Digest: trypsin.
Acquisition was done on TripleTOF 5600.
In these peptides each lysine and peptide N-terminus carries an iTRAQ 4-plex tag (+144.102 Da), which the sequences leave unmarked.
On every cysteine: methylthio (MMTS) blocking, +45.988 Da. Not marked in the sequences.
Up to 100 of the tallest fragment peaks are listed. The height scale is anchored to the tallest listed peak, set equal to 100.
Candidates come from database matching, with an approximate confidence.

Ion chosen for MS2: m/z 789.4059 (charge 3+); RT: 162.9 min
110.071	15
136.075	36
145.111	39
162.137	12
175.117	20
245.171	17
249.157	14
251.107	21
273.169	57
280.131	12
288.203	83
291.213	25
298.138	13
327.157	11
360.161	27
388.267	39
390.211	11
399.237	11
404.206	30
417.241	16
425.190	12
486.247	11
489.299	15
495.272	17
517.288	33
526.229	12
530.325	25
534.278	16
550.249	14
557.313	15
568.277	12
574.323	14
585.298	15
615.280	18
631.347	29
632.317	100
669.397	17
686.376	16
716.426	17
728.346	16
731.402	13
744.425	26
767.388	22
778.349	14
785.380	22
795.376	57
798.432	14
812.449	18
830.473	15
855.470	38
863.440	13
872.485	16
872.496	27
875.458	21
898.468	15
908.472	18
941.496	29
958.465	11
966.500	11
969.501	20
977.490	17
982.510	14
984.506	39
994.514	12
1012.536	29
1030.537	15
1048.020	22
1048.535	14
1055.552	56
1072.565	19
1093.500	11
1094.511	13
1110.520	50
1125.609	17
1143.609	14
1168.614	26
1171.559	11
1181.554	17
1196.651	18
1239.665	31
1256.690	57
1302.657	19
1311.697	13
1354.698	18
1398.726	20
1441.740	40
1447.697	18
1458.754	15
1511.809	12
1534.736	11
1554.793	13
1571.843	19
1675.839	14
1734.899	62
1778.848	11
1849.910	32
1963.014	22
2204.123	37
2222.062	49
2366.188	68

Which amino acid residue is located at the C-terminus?
Arginine, i.e. R.

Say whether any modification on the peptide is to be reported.
No.

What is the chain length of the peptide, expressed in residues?
It has 19 residues.

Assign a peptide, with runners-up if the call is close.
QMLDYLSDALAEGERIEIR (99%)

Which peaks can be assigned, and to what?
175.117: y1 +R
288.203: y2 +I
417.241: y3 +E
530.325: y4 +I
872.496: y7 +GER
1072.565: y9 +AE
1256.690: y11 +AL
686.376: y12^2 +D
1458.754: y13 +S
1571.843: y14 +L
1734.899: y15 +Y
1849.910: y16 +D
1963.014: y17 +L
273.169: b1 +Q
404.206: b2 +M
517.288: b3 +L
632.317: b4 +D
795.376: b5 +Y
908.472: b6 +L
1110.520: b8 +SD
1181.554: b9 +A
399.237: y3-H2O
669.397: y5-NH3
798.432: y6-NH3
855.470: y7-NH3
984.506: y8-NH3
1055.552: y9-NH3
1168.614: y10-NH3
1239.665: y11-NH3
1354.698: y12-NH3
1441.740: y13-NH3
1554.793: y14-NH3
778.349: b5-NH3
977.490: b7-H2O
1093.500: b8-NH3
1534.736: b13-NH3
966.500: b16-H2O^2
245.171: a1
489.299: a3
767.388: a5
136.075: imm Y
145.111: tag ion
1094.511: b8-NH3 M+1

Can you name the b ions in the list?
b1, b2, b3, b4, b5, b6, b8 and b9.

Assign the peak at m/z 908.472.
Ion: b6. m/z: 908.472. Corresponds to the first 6 residues (QMLDYL), charge 1+.

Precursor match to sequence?
The m/z should be 789.4096 in theory, so the error is -4.7 ppm.